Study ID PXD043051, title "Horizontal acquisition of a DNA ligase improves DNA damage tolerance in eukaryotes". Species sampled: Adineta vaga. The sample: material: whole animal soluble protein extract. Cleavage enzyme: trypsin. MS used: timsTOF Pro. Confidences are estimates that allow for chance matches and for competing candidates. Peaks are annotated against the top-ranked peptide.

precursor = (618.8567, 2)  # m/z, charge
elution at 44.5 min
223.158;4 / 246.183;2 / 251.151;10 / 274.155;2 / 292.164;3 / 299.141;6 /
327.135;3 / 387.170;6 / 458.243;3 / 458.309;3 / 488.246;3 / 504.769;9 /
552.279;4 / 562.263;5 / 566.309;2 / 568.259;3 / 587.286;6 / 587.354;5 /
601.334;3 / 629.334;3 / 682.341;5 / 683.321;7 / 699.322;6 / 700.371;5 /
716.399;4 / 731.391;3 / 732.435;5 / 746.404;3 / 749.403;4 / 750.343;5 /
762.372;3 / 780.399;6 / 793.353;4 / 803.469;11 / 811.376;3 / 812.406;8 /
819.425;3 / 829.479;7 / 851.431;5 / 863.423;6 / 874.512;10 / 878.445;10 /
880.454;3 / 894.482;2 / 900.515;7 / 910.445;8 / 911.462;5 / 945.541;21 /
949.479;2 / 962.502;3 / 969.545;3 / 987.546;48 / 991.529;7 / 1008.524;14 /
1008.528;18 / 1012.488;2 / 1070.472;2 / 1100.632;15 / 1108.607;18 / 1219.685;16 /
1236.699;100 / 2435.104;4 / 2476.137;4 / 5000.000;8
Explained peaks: 1236.699 (p), 945.541 (y9), 1108.607 (y10), 803.469 (y7), 878.445 (b8), 874.512 (y8), 991.529 (b9), 732.435 (y6), 749.403 (b7), 601.334 (b6-NH3), 731.391 (b7-H2O), 292.164 (b2), 488.246 (b5-NH3), 274.155 (b2-H2O), 246.183 (y2)
Proposed peptide: KYAAALMEIVK, near certain, 99%
Formula: C57H97N13O15S; Calculated monoisotopic mass: 1235.6948 Da; Error: +3.3 ppm; Matched intensity: 39%; Cleavages seen: 8 of 10; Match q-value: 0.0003; Residues the ladder does not order: L6-M7, V10-K11